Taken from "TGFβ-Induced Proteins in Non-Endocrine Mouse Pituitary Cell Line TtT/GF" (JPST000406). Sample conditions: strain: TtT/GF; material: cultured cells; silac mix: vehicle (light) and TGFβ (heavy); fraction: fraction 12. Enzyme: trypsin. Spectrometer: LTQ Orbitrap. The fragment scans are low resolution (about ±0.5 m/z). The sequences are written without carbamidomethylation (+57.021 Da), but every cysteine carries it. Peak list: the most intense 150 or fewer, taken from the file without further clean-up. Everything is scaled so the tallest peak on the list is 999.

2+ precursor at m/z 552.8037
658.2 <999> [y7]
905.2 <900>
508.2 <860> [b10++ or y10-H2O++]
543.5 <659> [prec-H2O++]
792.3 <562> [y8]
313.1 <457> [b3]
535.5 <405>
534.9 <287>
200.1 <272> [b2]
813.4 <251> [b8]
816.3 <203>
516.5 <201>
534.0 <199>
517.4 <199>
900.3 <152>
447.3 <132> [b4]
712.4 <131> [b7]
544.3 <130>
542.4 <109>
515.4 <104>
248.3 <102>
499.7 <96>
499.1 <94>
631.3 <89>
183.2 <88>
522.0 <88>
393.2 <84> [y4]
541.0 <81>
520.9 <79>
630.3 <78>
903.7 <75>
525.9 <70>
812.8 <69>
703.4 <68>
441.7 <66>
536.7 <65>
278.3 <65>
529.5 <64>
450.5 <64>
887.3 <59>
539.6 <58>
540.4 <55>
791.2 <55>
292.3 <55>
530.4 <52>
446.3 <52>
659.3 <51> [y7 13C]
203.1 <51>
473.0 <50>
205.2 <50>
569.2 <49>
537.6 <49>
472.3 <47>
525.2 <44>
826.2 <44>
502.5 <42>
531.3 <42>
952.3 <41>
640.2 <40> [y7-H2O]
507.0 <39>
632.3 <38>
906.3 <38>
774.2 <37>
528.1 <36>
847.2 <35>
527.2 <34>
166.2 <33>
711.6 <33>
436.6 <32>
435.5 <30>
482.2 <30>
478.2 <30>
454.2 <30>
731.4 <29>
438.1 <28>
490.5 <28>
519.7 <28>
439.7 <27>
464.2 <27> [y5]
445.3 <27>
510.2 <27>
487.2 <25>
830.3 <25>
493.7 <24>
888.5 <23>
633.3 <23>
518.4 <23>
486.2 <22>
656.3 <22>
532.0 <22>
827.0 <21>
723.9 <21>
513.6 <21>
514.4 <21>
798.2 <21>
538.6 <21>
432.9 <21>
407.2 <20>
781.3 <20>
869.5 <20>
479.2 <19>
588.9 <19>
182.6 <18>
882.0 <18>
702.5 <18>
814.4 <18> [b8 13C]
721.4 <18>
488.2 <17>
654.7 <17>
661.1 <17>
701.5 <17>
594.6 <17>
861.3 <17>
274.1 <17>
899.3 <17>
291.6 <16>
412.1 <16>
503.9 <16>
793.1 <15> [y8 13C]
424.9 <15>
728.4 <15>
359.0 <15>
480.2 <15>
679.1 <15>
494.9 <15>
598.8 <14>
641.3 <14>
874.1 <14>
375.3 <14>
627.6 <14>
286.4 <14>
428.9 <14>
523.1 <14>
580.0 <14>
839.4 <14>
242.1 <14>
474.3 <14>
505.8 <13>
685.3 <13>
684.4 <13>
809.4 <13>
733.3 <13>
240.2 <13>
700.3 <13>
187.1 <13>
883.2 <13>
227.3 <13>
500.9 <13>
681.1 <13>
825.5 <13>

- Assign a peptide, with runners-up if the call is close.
    AQLK(+6.02)PPATSDA (99%)